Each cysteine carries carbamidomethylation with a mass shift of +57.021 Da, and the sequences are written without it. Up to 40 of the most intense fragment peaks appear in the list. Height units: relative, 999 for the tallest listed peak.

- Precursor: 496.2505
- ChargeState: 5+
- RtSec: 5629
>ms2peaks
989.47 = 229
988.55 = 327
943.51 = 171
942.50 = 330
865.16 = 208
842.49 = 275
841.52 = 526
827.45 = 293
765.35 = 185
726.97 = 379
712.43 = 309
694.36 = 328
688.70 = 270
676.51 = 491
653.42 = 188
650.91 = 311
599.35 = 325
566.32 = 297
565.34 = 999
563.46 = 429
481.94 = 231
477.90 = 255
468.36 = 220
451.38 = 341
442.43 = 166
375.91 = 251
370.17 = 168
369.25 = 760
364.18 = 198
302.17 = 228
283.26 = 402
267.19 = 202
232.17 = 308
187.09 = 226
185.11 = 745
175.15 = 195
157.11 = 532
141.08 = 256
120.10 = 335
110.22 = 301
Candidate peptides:
* LADDLVDRLDPEHFFEPVHGR (prob. 0.99)
Modified residues: none; Elemental formula: C111H165N31O34; Theoretical neutral mass: 2476.2135 Da; Precursor mass error: +1.0 ppm; Explained intensity: 71%; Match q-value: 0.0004; Protein: Replicative DNA helicase (N4G62_08330, A0ABU5LQ15); Protein positions: 38-58; Measured neutral mass: 2476.216 Da
Assignments: 565.34 y5 | 369.25 y3 | 185.11 b2 | 157.11 y1-H2O or a2 | 841.52 y7 | 676.51 y11^2 | 563.46 y9^2 | 283.26 y5^2 | 726.97 y18^3 | 451.38 y11^3 | 120.10 immonium F | 694.36 y6 | 988.55 y8 | 650.91 y16^3 | 232.17 y2 | 110.22 immonium H | 566.32 y5 M+1 | 842.49 y7 M+1 | 688.70 y17^3 | 989.47 y8 M+1 | 468.36 y4 | 175.15 y1 | 765.35 y19^3 | 370.17 y3 M+1

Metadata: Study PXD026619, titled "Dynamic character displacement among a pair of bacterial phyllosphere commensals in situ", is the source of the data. Organisms in this study: Rhizobium sp. Leaf68 and Sphingomonas sp. Leaf257. The digestion used trypsin. Note that the data were acquired on Orbitrap Fusion with HCD fragmentation. Fragments were measured at unit resolution, so match them within 0.5 m/z.